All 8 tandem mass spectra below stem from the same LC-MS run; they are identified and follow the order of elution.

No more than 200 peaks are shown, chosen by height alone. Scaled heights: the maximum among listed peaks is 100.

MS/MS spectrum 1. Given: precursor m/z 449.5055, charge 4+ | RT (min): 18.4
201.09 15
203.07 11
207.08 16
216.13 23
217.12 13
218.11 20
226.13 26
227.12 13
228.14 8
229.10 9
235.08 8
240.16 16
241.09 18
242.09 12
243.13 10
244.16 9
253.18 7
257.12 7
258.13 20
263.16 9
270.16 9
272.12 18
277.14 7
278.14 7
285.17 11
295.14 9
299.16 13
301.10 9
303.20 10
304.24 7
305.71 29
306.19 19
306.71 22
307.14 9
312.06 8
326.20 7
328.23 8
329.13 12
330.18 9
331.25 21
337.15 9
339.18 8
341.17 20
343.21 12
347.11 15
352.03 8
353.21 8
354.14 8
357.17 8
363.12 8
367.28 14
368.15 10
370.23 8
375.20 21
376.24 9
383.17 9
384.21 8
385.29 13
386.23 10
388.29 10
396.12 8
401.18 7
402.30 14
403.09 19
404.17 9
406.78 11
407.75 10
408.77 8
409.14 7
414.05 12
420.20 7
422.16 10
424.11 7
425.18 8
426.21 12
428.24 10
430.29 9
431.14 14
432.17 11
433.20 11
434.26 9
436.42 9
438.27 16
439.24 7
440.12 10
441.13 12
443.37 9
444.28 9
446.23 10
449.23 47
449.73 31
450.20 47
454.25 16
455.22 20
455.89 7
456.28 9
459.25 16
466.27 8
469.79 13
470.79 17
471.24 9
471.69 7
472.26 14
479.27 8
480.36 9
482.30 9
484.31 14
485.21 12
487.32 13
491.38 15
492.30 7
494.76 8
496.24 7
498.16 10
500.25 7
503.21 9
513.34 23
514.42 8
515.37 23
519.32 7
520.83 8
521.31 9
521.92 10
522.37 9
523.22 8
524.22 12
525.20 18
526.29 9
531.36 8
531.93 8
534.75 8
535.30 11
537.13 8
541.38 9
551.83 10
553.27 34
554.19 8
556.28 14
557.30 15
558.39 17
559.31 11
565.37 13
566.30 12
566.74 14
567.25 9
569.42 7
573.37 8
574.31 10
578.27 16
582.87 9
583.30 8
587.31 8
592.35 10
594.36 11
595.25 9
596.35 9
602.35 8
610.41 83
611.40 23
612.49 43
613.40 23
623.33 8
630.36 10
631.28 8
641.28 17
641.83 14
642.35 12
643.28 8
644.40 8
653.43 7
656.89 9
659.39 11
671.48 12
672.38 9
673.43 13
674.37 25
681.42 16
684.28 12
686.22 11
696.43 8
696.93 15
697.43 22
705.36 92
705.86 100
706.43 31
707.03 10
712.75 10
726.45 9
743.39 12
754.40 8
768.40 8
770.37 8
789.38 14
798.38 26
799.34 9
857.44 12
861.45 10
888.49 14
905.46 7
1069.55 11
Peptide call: AVSKPSRPDMNPIRVK
Conf.: secure, 99%
Intensity explained: 11%; Cleavages seen: 6 of 15; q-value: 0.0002
Identified fragments: 705.86: y12++; 612.49: y5; 553.27: b6-NH3; 515.37: y4; 258.13: b3; 402.30: y3; 857.44: y7; 1069.55: y9 or b10; 535.30: y9++ or b10++; 726.45: y6 or b7; 554.19: b6-NH3 iso1; 466.27: b5-NH3

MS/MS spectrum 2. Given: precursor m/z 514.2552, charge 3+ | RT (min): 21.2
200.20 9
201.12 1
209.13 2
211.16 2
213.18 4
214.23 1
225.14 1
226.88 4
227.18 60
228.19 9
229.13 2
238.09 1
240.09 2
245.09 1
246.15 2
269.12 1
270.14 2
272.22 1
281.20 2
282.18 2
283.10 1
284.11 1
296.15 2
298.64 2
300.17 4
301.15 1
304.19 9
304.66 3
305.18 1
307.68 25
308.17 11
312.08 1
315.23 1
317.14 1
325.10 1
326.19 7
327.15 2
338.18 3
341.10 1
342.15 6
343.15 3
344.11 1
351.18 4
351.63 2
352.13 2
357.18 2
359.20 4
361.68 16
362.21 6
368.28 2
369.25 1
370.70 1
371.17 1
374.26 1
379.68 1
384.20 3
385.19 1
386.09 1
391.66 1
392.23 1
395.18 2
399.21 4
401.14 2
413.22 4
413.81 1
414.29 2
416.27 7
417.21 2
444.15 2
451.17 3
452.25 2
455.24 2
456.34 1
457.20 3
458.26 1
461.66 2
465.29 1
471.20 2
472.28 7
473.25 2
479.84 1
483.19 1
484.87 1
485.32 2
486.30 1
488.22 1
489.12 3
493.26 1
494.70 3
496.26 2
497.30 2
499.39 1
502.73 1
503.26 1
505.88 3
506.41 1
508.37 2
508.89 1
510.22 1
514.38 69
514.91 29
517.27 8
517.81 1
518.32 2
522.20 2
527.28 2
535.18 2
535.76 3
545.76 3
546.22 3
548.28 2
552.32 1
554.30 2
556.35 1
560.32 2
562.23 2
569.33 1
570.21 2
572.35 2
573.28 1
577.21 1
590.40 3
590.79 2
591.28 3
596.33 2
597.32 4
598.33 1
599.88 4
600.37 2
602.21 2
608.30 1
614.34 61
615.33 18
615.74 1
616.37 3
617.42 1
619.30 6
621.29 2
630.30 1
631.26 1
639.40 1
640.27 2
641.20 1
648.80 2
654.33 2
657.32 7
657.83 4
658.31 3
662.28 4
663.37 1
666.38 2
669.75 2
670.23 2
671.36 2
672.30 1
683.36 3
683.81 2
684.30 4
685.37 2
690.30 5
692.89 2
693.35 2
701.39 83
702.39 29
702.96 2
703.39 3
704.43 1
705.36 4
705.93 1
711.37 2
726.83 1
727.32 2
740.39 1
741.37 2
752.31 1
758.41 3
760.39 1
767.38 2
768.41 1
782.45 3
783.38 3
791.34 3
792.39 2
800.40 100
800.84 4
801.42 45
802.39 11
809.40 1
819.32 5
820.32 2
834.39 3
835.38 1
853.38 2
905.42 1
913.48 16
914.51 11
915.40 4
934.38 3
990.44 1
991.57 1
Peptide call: ARDEFAEDRIYR
Conf.: secure, 99%
Intensity explained: 8%; Cleavages seen: 6 of 11; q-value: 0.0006
Identified fragments: 361.68: y5++; 308.17: y7+++; 200.20: a2; 304.19: y4++; 472.28: b4; 619.30: b5; 819.32: b7; 690.30: b6; 934.38: b8; 338.18: y2; 473.25: b4 iso1; 820.32: b7 iso1

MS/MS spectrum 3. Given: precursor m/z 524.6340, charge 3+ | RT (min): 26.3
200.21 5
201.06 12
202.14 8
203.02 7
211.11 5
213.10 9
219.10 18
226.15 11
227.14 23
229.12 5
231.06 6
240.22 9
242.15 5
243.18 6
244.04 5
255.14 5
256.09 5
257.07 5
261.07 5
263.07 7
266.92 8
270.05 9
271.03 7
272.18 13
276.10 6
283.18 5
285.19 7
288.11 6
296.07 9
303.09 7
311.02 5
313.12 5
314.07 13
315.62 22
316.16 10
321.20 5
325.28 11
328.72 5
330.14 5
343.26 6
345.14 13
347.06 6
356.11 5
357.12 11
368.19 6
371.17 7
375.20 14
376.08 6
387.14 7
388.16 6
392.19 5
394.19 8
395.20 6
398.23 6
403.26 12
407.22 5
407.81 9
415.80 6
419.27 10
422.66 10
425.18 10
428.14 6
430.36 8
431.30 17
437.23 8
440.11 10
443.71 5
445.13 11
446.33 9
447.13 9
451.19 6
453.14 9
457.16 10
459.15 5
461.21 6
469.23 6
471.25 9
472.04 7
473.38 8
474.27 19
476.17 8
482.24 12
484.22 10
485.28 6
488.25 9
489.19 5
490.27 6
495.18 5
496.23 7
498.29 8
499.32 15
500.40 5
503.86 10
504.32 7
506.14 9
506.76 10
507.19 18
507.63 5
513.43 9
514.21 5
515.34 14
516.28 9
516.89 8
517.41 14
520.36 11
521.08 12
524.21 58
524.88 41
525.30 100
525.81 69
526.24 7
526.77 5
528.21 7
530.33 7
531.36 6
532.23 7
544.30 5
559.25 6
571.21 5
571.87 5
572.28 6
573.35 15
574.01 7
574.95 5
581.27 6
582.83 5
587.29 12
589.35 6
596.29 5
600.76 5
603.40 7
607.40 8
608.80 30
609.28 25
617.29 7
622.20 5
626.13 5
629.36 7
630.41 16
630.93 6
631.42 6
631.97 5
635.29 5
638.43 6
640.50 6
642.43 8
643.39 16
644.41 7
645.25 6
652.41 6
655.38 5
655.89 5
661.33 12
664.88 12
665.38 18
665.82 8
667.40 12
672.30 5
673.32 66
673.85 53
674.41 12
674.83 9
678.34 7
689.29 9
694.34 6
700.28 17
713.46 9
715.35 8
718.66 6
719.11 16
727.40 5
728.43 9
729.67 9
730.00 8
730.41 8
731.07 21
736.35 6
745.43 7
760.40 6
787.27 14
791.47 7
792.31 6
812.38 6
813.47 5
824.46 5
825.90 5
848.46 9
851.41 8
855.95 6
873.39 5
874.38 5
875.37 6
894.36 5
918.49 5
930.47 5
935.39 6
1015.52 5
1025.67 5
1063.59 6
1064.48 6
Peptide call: LLEAISSLDGKNRR
Conf.: secure, 99%
Intensity explained: 11%; Cleavages seen: 8 of 13; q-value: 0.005
Identified fragments: 673.32: y12++; 608.80: y11++; 227.14: b2; 315.62: y5++; 630.41: y5; 573.35: y4 or y10++; 445.13: y3; 516.89: y9++; 473.38: y8++; 730.00: y13++; 745.43: y6; 356.11: b3; 727.40: y6-H2O

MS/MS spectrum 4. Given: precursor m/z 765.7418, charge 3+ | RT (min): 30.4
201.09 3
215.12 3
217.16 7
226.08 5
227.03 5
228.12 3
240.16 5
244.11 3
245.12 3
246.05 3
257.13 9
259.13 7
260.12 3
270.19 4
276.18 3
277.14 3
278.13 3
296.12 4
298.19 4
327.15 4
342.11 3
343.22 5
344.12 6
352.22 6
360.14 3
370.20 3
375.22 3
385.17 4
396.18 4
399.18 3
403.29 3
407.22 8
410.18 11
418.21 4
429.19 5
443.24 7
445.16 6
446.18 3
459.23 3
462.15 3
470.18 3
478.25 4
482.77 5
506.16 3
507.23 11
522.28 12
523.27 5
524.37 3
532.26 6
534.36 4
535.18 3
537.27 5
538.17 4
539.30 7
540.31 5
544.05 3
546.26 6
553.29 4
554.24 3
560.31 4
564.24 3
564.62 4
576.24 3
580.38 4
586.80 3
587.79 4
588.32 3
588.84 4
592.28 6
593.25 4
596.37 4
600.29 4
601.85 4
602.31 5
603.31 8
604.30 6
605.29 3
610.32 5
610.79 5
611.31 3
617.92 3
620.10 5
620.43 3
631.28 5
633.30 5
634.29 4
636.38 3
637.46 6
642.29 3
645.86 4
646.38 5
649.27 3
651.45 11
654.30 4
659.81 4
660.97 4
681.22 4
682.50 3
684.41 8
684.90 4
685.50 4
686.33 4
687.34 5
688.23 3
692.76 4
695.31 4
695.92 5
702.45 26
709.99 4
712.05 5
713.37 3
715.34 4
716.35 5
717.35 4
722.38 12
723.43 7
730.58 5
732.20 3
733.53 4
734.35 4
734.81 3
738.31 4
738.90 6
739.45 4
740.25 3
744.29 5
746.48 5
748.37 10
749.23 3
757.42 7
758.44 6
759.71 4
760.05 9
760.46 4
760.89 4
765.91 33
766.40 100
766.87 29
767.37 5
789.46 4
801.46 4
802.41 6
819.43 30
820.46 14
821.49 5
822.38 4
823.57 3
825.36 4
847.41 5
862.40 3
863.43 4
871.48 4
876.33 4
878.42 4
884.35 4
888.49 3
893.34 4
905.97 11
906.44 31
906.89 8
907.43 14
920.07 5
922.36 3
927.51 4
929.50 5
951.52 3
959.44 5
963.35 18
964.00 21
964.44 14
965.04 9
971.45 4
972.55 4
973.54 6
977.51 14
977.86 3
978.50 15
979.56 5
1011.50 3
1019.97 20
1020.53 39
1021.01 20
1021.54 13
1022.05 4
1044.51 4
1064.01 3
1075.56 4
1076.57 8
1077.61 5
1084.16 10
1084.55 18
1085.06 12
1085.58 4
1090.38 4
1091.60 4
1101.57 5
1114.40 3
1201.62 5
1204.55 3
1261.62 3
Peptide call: KKIDSQRDFTVASPAEFVTR
Conf.: secure, 99%
Intensity explained: 19%; Cleavages seen: 14 of 19; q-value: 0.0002
Identified fragments: 906.44: y8; 819.43: y7; 1019.97: y18++; 1084.55: y19++; 963.35: y17++; 820.46: y7 iso1; 977.51: y9; 722.38: y6; 522.28: y4; 905.97: y16++; 257.13: b2; 1076.57: y10; 723.43: y6 iso1; 738.90: b13++; 352.22: b3-H2O; 523.27: y4 iso1; 1077.61: y10 iso1; 1101.57: b9-NH3; 610.32: b10++; 971.45: b8; 659.81: b11++; 862.40: y15++; 370.20: b3; 276.18: y2; 375.22: y3

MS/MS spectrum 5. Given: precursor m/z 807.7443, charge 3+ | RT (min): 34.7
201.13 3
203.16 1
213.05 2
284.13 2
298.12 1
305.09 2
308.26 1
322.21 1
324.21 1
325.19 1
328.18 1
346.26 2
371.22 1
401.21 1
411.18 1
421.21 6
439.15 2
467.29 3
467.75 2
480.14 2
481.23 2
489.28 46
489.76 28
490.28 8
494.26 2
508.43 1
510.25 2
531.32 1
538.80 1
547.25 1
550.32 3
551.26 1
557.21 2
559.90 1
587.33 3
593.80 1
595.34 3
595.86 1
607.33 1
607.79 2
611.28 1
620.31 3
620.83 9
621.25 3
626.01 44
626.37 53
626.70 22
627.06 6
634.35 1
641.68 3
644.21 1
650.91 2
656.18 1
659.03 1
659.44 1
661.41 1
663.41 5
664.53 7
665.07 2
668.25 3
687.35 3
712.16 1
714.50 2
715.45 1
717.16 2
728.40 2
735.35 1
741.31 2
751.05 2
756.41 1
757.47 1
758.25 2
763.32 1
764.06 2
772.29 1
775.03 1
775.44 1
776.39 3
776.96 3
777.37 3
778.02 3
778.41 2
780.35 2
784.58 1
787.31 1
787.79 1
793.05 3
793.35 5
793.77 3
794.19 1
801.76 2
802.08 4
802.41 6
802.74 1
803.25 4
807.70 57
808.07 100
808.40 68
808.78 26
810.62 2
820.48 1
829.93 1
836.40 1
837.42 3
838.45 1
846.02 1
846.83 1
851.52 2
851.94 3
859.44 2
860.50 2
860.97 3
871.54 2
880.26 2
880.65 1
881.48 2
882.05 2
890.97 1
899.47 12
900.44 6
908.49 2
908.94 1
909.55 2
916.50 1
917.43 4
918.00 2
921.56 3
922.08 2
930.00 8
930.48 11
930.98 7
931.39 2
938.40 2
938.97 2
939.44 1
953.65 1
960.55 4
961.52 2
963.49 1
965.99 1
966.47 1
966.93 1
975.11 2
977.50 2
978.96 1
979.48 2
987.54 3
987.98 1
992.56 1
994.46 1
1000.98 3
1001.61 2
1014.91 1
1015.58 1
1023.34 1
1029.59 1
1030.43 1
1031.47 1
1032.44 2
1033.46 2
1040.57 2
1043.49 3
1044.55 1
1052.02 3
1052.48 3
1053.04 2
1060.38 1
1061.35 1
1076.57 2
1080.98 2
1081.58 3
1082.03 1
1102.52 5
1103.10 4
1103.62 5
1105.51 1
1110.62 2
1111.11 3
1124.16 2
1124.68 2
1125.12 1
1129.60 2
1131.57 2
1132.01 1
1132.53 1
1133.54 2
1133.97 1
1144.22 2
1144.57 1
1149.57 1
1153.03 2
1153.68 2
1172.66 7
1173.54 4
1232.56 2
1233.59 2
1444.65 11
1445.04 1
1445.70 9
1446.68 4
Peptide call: VTTEDPARSFQPDTGRIEVFR
Conf.: secure, 99%
Intensity explained: 15%; Cleavages seen: 9 of 20; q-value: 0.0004
Identified fragments: 626.37: y16+++; 489.76: y8++; 1444.65: b13; 1172.66: y10-NH3; 664.53: y17+++; 421.21: y3; 663.41: y5; 1173.54: y10-NH3 iso1; 550.32: y4; 201.13: b2; 977.50: y8; 1232.56: b11; 1233.59: b11 iso1; 322.21: y2; 551.26: y4 iso1

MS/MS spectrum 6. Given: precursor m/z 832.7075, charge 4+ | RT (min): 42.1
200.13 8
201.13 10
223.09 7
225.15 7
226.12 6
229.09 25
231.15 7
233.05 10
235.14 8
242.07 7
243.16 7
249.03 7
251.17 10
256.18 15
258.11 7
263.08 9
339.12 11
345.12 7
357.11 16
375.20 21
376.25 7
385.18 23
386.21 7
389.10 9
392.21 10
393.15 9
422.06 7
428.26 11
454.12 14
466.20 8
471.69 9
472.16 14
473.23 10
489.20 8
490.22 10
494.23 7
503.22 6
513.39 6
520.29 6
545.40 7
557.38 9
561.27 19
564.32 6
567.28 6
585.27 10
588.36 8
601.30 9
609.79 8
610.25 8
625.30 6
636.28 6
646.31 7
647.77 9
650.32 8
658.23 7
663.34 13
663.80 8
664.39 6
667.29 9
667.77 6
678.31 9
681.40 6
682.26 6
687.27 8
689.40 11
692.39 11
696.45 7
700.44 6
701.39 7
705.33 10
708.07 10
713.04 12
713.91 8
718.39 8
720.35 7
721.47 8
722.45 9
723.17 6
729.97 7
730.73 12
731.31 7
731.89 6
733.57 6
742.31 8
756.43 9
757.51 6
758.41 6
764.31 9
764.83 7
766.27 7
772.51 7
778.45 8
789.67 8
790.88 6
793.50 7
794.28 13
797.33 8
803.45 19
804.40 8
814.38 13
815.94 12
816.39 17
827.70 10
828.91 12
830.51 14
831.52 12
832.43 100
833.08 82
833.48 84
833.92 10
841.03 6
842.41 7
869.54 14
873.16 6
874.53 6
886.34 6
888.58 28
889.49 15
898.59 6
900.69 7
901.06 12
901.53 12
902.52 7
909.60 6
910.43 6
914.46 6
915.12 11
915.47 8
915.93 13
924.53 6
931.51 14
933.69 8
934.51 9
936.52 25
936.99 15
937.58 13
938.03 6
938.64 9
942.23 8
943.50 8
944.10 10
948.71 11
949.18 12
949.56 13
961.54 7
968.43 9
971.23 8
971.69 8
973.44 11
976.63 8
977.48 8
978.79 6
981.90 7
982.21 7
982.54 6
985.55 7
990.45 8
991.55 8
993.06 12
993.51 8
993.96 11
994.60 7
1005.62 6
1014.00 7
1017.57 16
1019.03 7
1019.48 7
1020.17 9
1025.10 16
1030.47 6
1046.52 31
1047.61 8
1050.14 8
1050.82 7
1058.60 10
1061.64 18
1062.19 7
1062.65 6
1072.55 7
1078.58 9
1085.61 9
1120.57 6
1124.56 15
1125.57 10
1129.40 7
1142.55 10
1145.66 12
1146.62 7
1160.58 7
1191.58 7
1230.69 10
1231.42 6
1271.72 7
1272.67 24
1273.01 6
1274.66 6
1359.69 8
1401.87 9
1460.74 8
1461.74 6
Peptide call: GVVEVTHDLQKHLAGLGLTEAIDKNKADLSR
Conf.: secure, 99%
Intensity explained: 17%; Cleavages seen: 21 of 30; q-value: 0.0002
Identified fragments: 1046.52: y9; 936.52: y18++; 385.18: b4; 375.20: y3; 803.45: y7; 561.27: y5; 1061.64: y20++; 816.39: y15++; 256.18: b3; 931.51: y8; 993.06: y19++; 949.18: y26+++; 901.06: y17++; 689.40: y6; 1230.69: y11; 490.22: y4; 585.27: b6; 934.51: b18++; 722.45: b7; 1078.58: b10; 1047.61: y9 iso1; 804.40: y7 iso1; 1359.69: y12; 1460.74: y13; 386.21: b4 iso1; 376.25: y3 iso1; 567.28: b6-H2O; 1461.74: y13 iso1

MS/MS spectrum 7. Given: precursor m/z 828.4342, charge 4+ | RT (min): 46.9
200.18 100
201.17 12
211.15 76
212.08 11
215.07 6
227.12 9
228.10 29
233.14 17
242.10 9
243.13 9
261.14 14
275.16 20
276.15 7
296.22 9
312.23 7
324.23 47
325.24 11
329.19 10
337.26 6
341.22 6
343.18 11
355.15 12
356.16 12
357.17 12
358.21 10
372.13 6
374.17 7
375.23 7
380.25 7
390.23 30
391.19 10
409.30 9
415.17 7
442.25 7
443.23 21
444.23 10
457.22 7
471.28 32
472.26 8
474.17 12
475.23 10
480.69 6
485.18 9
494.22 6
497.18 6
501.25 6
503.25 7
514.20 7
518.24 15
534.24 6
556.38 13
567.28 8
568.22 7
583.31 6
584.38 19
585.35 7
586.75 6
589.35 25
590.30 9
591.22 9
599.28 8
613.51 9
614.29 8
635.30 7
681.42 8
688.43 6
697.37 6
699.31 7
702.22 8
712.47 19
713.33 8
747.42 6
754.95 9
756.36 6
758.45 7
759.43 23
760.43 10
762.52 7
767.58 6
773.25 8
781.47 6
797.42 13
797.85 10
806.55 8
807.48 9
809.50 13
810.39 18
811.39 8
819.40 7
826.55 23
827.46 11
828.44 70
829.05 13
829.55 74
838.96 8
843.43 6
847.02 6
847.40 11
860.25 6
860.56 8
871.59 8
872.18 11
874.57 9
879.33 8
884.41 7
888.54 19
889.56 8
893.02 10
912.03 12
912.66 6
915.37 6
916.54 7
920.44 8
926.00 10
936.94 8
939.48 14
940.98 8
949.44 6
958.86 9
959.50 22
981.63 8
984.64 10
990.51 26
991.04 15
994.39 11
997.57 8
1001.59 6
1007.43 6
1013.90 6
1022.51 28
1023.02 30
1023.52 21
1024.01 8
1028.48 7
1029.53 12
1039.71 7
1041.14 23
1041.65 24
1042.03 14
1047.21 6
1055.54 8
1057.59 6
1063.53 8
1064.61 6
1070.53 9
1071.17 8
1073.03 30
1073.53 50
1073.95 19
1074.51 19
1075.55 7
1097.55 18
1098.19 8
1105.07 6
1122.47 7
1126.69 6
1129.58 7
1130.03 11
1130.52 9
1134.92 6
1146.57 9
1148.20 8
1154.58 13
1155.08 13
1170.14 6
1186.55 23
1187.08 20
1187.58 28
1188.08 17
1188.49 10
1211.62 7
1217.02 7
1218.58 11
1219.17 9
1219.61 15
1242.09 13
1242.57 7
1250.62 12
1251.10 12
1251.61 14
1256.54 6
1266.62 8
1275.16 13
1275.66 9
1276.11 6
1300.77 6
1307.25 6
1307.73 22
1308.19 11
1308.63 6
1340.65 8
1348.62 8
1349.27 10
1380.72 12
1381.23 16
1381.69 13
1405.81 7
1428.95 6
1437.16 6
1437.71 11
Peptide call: NIPLLFLQNITGFM[Oxidation]VGREYEAEGIAKDGAK
Conf.: secure, 99%
Intensity explained: 24%; Cleavages seen: 17 of 29; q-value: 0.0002
Identified fragments: 200.18: a2 or y2-H2O; 211.15: b2-NH3; 390.23: y4; 1073.03: y20++; 228.10: b2; 1022.51: y19++; 589.35: y6; 759.43: y8; 1186.55: y22++; 959.50: y10; 275.16: y3; 888.54: y9; 518.24: y5; 939.48: b8; 1251.61: y12; 797.42: y15++; 1380.72: y13 or y25++; 1250.62: y23++ or b11-NH3; 760.43: y8 iso1; 391.19: y4 iso1; 1070.53: y11-H2O; 590.30: y6 iso1; 889.56: y9 iso1; 681.42: b6-NH3; 920.44: y17++; 1129.58: y21++; 847.02: y16++; 1307.25: y24++; 372.13: y4-H2O; 501.25: y5-NH3

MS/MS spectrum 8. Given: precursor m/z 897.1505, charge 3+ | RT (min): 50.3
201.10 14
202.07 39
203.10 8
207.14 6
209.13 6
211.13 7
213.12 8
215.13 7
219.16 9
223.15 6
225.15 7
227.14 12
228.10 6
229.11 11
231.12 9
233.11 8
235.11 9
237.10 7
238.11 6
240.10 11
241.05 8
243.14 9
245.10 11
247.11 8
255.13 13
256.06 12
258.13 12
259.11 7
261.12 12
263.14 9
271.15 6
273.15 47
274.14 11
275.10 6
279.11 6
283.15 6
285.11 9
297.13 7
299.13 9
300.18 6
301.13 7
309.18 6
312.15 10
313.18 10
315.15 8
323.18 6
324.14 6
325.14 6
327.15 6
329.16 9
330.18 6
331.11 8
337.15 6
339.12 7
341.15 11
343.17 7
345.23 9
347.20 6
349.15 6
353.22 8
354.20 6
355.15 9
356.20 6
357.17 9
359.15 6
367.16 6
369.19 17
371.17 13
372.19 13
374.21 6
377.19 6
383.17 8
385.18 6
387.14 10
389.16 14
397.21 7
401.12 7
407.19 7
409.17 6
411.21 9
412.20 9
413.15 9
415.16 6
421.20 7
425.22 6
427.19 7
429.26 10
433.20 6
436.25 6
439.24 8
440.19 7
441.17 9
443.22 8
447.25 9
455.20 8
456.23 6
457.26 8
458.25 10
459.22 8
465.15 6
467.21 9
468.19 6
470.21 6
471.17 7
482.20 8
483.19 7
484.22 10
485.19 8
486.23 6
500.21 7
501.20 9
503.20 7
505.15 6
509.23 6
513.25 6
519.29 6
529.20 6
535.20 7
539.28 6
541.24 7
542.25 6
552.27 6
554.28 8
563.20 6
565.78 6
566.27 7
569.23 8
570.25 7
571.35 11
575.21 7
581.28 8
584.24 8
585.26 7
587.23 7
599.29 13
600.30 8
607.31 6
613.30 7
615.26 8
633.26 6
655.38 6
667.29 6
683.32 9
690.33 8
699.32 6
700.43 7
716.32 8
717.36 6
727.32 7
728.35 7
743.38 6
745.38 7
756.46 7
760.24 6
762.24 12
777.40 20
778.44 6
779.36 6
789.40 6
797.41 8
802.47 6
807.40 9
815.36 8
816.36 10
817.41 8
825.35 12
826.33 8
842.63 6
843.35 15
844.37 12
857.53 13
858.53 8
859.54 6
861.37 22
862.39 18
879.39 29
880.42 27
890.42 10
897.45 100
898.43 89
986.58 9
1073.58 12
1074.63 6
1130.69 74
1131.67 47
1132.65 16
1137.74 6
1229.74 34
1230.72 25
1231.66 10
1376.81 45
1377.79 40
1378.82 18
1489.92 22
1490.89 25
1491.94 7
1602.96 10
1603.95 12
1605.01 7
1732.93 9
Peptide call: NSAVETVEQELLFVGSETGKLLAVR
Conf.: secure, 99%
Intensity explained: 27%; Cleavages seen: 16 of 24; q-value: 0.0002
Identified fragments: 1130.69: y11; 273.15: b3; 1131.67: y11 iso1; 1376.81: y13; 1377.79: y13 iso1; 202.07: b2; 1229.74: y12; 1230.72: y12 iso1; 1490.89: y14 iso1; 1489.92: y14; 255.13: b3-H2O; 372.19: b4; 857.53: y8; 1603.95: y15 iso1; 1073.58: y10; 245.10: a3; 571.35: y5; 458.25: y4; 484.22: b5-NH3; 1602.96: y15; 501.20: b5; 986.58: y9; 355.15: b4-NH3; 683.32: b7-H2O; 345.23: y3; 858.53: y8 iso1; 584.24: b6-H2O; 756.46: y7; 1074.63: y10 iso1

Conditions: The specimen is from Homo sapiens. Proximity labeling with split TurboID in HEK293A cells co-transfected with NTD-RRP1B and CTD-PP1g, labeled with biotin for 4 h, to identify proteins near the RRP1B–PP1γ complex. Biotinylated proteins were affinity-purified and either digested on-bead or separated by SDS-PAGE. Sample details: strain: HEK293A; material: cells; genotype: co-transfected NTD-RRP1B and CTD-PP1g split TurboID; treatment: biotin labeling; time: 4 h biotin labeling; extract: streptavidin affinity purification, on-bead digestion. The enzyme used for digestion was trypsin. Mass spectrometer LTQ Orbitrap, fragmentation HCD. MS2 resolution: low (0.5 m/z tolerance).